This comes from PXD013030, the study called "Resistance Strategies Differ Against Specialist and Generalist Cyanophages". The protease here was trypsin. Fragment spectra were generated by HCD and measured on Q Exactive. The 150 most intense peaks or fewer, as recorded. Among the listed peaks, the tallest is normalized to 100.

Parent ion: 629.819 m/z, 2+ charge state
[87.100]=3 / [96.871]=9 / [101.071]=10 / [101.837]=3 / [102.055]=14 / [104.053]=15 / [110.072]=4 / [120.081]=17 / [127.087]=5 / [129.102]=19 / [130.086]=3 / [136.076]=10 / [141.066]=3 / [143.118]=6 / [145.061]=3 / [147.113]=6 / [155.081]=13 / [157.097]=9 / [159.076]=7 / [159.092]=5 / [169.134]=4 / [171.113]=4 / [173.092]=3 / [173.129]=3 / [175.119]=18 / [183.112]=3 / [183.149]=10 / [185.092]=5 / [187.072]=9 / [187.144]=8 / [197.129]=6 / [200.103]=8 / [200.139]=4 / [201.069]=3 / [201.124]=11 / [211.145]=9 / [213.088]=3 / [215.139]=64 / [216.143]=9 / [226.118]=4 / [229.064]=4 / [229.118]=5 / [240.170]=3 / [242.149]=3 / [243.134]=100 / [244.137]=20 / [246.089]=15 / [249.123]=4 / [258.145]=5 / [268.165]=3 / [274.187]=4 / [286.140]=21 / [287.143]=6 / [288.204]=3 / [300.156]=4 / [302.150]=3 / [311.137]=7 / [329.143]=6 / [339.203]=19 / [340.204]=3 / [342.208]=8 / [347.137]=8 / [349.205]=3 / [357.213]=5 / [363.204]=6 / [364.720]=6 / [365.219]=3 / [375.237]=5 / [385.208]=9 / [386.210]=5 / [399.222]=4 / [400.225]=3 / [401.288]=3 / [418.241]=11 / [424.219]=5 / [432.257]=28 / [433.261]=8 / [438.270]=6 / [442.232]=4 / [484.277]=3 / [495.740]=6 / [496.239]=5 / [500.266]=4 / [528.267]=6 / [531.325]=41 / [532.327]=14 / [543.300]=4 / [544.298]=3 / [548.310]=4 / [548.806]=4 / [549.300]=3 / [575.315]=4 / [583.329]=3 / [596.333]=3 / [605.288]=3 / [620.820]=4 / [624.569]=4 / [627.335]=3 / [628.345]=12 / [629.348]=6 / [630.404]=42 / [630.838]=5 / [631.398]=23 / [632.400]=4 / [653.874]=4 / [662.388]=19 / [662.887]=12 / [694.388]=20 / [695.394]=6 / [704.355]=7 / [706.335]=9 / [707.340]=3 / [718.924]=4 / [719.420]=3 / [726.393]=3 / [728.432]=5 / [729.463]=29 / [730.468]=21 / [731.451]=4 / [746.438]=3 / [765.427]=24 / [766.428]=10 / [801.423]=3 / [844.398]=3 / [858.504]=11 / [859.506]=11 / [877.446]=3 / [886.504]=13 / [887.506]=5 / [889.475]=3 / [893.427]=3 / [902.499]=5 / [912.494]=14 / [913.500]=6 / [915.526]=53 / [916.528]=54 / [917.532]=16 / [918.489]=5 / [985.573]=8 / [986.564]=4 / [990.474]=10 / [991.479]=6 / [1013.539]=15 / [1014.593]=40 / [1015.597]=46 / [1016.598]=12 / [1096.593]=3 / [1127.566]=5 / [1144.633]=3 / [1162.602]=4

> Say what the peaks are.
y1: 175.12
y2: 274.19
y4: 418.24
y5: 531.33
y6: 694.39
y7: 765.43
y8: 912.49
y9: 1013.54
b2: 246.09
b3: 347.14
b2-17: 229.06
imm. M: 104.05
imm. F: 120.08
imm. Y: 136.08
y5 M+1: 532.33
y6 M+1: 695.39
y7 M+1: 766.43
y8 M+1: 913.50

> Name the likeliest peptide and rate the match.
MNTFAYIGSVR (confidence 99%)
Probable second peptide in the scan: LEVGEVVVGTVR, 2+, precursor 628.87. Ions: b2 243.13, y3 375.24, b4 399.22, y4 432.26, b5 528.27, b6 627.34, y7 729.46, y8 858.50, y9 915.53, y10 1014.59